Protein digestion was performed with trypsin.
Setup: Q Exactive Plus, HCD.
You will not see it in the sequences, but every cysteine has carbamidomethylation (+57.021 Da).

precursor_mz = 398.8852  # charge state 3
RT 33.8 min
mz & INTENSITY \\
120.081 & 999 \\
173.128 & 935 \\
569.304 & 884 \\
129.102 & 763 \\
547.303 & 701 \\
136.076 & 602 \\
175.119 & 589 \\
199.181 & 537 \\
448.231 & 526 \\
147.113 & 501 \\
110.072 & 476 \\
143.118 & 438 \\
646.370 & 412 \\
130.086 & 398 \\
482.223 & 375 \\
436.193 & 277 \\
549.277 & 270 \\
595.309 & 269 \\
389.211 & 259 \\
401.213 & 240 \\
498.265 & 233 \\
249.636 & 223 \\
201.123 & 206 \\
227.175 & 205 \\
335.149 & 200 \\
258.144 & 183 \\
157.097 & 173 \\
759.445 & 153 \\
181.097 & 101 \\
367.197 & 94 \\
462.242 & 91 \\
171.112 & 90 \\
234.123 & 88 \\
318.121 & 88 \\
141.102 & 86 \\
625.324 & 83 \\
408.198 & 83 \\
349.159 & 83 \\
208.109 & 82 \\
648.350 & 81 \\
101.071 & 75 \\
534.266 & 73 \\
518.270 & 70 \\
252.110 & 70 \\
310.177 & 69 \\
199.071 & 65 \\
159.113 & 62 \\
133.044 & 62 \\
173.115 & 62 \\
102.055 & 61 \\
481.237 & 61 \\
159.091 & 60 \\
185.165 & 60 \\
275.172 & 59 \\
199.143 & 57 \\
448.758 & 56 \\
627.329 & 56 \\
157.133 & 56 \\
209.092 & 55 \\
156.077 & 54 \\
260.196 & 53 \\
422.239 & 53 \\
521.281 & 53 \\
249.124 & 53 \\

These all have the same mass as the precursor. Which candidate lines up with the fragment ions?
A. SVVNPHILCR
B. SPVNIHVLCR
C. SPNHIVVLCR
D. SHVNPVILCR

Option C. A count of matched b and y ions gives 3 for A, 5 for B, 10 for C and 3 for D.

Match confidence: 0.99
Explained peaks:
547.30: y4
175.12: y1
448.23: y3
110.07: immonium H
646.37: y5
436.19: b4
549.28: b5
335.15: y2
157.10: a2
759.45: y6
462.24: int PNHI
318.12: y2-NH3
408.20: a4
349.16: int PNH
648.35: b6
133.04: immonium C(cam)
448.76: y7²⁺
422.24: b8-NH3²⁺
521.28: a5